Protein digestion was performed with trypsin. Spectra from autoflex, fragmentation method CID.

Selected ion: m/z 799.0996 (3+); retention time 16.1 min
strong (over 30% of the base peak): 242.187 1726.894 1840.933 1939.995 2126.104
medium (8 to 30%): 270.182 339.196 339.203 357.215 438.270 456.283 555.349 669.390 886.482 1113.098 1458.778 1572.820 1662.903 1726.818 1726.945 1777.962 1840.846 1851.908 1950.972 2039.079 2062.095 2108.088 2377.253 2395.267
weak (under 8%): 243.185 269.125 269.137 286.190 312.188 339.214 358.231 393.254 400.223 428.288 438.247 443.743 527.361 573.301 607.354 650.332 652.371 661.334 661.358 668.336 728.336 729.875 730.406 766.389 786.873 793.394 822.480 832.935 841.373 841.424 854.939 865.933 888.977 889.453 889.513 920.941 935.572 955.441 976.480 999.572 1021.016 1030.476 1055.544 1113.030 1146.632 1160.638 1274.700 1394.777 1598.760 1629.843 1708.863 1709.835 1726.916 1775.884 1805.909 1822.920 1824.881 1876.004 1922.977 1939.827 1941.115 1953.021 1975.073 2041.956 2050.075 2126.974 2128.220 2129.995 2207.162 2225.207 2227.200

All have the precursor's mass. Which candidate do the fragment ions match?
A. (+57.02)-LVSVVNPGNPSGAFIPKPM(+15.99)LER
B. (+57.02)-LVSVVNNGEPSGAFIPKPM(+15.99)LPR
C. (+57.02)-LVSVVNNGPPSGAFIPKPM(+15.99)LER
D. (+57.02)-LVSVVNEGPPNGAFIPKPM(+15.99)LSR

The peptide is (+57.02)-LVSVVNPGNPSGAFIPKPM(+15.99)LER (A). Matches (b and y ions) = 21 for A, 12 for B, 19 for C and 13 for D.

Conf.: probable
Identified fragments:
  1726.894 y16
  2126.104 y20
  1840.933 y17
  1939.995 y18
  242.187 a2
  438.270 b4-H2O
  886.482 y7
  2039.079 y19
  1458.778 y13
  555.349 b5
  270.182 b2
  357.215 b3
  2108.088 y20-H2O
  339.203 b3-H2O
  1662.903 y16-CH4SO
  1113.098 y21++
  1572.820 y14
  2395.267 precursor
  669.390 b6
  456.283 b4
  661.334 y5
  1629.843 y15
  822.480 y7-CH4SO
  1876.004 y18-CH4SO
  1822.920 y17-H2O
  1975.073 y19-CH4SO
  1708.863 y16-H2O
  269.125 int. NPG
  999.572 y8
  573.301 int. PSGAFI
  1394.777 y13-CH4SO
  400.223 y3-NH3
  1922.977 y18-NH3
  1274.700 y11
  428.288 a4
  1146.632 y9
  2207.162 y21-H2O
  2225.207 y21
  652.371 b6-NH3
  935.572 y8-CH4SO
  854.939 y16-H2O++
  443.743 y7++